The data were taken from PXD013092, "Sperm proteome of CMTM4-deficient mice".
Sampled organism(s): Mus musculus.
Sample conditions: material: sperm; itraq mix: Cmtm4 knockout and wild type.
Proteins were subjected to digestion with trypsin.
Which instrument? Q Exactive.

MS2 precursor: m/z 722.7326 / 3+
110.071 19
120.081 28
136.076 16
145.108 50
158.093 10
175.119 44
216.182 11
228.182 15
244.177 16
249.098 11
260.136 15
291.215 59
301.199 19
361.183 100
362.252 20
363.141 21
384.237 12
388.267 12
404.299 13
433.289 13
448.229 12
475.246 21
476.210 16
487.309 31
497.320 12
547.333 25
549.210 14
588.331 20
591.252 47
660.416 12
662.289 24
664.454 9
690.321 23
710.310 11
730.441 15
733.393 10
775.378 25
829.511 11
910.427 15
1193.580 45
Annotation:
m/z 175.119: y1
m/z 361.183: y3
m/z 476.210: y4
m/z 710.310: y6
m/z 910.427: y8
m/z 1193.580: y11
m/z 733.393: y12^2+
m/z 244.177: b1
m/z 475.246: b3
m/z 588.331: b4
m/z 487.309: b6^2+
m/z 158.093: y1-NH3
m/z 216.182: a1
m/z 120.081: imm(F)
m/z 145.108: intact tag
Putative peptide: [iTRAQ4plex]-VAC[Carbamidomethyl]LIK[iTRAQ4plex]PSVSISFN[Deamidated]GER
Est. probability: 99%
Could also be: -
Elemental formula: C90[13C]6H160N24[15N]2O28S | Monoisotopic mass: 2165.1758 Da | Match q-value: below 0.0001 | Observed mass: 2165.176 Da